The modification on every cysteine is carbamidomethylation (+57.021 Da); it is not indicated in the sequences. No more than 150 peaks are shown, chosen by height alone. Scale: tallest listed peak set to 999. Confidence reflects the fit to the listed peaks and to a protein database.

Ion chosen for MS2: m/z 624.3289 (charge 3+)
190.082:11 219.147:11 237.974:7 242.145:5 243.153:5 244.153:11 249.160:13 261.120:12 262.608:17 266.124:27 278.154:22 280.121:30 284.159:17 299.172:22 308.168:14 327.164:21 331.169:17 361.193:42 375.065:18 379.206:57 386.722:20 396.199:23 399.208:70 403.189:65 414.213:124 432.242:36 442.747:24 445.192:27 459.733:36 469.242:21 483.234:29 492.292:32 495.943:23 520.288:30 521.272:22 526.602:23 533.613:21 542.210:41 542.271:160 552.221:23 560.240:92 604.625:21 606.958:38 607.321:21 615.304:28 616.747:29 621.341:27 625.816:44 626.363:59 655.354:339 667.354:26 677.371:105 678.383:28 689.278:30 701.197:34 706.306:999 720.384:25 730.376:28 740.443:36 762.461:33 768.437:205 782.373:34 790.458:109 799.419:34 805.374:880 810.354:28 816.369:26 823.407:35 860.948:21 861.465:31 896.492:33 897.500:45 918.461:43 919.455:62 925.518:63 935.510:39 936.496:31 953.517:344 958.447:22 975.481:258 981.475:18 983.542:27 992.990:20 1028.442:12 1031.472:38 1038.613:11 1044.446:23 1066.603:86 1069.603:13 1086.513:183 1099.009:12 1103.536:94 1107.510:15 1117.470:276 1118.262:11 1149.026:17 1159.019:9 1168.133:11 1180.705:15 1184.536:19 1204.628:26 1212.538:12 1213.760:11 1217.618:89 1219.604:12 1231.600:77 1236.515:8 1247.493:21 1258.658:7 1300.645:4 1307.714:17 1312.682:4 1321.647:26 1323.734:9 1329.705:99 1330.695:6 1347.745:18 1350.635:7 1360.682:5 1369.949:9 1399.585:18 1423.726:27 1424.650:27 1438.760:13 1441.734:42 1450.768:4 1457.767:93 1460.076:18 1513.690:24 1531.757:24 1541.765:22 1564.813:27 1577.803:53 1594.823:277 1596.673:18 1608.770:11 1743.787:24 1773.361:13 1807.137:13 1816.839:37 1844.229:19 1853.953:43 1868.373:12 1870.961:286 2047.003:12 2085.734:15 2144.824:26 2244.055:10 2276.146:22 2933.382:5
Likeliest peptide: YLHQILQGIVFCHSR
Assignment confidence: confident
Chemical formula: C85H131N25O21S
Error: -1.2 ppm
Explained intensity: 64%
Bond coverage: 11 of 14
Fragment matches:
y5	706.306
y6	805.374
b8	953.517
b5	655.354
p	1870.961
y13	1594.823
y8	975.481
b6	768.437
y9-NH3	1086.513
b4	542.271
b3	414.213
y11	1329.705
y9	1103.536
y12	1457.767
b9	1066.603
y3	399.208
y6(2+)	403.189
a8	925.518
internal-LHQ	379.206
y13-NH3	1577.803
y7	918.461
y4-NH3	542.210
b8-H2O	935.510
a6	740.443
y7(2+)	459.733
b7	896.492
internal-LHQI	492.292
b8-NH3	936.496
y4(2+)	280.121
y5-NH3	689.278
internal-HQ	266.124
y12-H2O(2+)	720.384
b3-H2O	396.199
internal-LQG	299.172
y8-NH3	958.447
a2	249.160
a9	1038.613
y11-NH3	1312.682

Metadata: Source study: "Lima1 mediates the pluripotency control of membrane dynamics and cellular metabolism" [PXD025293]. Sample source (organism): Mus musculus. Sample conditions: treatment: proximity-dependent biotinylation of Lima1 interactors; extract: anti-biotin antibody enrichment of biotinylated peptides. Protein digestion was performed with trypsin. Acquired on timsTOF Pro. Processing: isotope clusters collapsed and converted to charge 1; other peaks left as measured.